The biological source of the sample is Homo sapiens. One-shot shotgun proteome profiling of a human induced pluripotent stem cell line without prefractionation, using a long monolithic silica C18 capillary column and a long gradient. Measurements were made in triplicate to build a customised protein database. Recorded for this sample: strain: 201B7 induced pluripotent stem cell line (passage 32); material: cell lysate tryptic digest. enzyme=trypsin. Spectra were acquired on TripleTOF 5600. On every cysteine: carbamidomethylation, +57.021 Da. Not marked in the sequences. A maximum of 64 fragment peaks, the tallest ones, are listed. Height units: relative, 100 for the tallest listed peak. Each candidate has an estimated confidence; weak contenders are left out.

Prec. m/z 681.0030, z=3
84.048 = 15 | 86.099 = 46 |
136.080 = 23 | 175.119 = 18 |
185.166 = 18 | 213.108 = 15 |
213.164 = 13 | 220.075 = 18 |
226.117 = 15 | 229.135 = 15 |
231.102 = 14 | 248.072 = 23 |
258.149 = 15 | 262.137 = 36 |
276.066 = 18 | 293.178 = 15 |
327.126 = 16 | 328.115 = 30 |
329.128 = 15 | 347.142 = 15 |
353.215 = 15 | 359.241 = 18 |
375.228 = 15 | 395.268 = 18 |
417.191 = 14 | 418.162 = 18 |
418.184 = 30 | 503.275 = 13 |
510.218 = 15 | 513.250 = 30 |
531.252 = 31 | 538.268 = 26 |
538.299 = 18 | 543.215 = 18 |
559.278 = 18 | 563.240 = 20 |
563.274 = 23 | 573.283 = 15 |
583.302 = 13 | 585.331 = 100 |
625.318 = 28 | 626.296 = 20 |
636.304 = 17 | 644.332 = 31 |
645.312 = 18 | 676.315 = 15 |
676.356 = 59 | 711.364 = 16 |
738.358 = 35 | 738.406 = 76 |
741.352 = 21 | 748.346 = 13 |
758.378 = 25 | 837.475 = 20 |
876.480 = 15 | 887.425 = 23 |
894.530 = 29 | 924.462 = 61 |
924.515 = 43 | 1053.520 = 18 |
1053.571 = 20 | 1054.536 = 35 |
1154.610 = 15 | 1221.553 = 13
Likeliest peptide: CSVALLNETESVLSYLDK
How sure: very strong, 99%
Alternative assignments: n/a
Chemical formula: C88H145N21O32S
Monoisotopic mass: 2040.0085 Da
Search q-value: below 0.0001
Organism: Homo sapiens
Observed mass: 2039.987 Da
Residues the ladder does not order: C1-S2, T9-E10, S14-Y15, D17-K18
Matched peaks:
262.137 → y2
375.228 → y3
625.318 → y5
738.406 → y6
837.475 → y7
924.515 → y8
1154.610 → y10
248.072 → b2
347.142 → b3
418.184 → b4
531.252 → b5
644.332 → b6
758.378 → b7
887.425 → b8
329.128 → b3-H2O
513.250 → b5-H2O
741.352 → b7-NH3
220.075 → a2
86.099 → imm L/I